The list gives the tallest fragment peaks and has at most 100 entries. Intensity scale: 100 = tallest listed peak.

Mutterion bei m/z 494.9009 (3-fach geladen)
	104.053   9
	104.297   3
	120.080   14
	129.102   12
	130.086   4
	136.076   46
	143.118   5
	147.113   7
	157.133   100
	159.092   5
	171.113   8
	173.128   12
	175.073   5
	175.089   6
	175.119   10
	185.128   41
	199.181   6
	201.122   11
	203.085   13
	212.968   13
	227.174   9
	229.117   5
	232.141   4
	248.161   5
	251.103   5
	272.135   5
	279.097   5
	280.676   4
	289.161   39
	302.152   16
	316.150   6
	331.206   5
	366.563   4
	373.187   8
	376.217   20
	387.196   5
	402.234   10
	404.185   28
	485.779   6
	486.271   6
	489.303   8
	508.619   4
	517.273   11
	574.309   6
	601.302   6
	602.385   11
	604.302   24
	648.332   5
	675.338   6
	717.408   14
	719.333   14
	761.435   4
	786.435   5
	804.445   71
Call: MAVALDYDSIDNR
Confidence: high
PTMs: none | Chemical formula: C62H99N17O23S | Theoretical neutral mass: 1481.6820 Da | Error: -0.8 ppm | Cleavages seen: 11 of 12 | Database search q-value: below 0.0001 | Species: Bos taurus | Observed mass: 1481.681 Da
Peak annotations:
m/z 175.12: y1
m/z 289.16: y2
m/z 404.19: y3
m/z 517.27: y4
m/z 604.30: y5
m/z 719.33: y6
m/z 203.09: b2
m/z 302.15: b3
m/z 373.19: b4
m/z 486.27: b5
m/z 601.30: b6
m/z 272.14: y2-NH3
m/z 175.09: a2
m/z 316.15: internal DSI
m/z 104.05: imm(M)
m/z 136.08: imm(Y)
Probable co-eluting peptide: ALSDLIGATK, 2+, precursor 494.79. Ions: y1 147.11, b2 185.13, y2 248.16, y4 376.22, y5 489.30, y6 602.39, y7 717.41, y8 804.45

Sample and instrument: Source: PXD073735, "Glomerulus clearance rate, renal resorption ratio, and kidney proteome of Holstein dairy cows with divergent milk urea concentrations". The sample comes from Bos taurus. Experimental condition: strain: German Holstein; material: kidney cortex and medulla; medium: total mixed ration, 15% crude protein. Digestion: trypsin. Spectra from Q Exactive HF.